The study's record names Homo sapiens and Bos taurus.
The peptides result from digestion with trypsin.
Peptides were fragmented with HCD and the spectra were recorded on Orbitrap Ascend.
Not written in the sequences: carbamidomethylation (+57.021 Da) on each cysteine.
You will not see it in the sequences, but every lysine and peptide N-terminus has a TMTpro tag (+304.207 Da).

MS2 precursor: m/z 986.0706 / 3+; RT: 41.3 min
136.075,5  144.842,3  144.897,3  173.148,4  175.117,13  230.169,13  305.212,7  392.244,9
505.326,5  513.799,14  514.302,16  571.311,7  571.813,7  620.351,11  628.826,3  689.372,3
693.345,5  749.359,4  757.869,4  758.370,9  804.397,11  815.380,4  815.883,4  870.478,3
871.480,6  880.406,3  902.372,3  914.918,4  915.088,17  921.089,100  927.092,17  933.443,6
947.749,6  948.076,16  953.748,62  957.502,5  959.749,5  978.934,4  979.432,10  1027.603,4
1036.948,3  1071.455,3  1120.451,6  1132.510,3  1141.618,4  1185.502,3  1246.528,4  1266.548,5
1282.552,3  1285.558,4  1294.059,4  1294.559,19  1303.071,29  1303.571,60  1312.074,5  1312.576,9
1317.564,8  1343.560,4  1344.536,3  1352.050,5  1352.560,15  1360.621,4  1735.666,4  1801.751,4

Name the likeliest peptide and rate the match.
SLDS[+79.9663]DES[+79.9663]EDEEDDYQQKR
Certainty: near certain

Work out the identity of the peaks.
136.075 immonium Y
175.117 y1+
305.212 cleaved tag
392.244 b1+
505.326 b2+
513.799 y5++
514.302 y5++ isotope
571.311 y6++
571.813 y6++ isotope
620.351 b3+
628.826 y7++
689.372 b4-H3PO4+
693.345 y8++
749.359 y9-NH3++
757.869 y9++
804.397 b5-H3PO4+
815.380 y10++
815.883 y10++ isotope
902.372 b5+
933.443 b6-H3PO4+
978.934 y13-H3PO4++
1141.618 y6+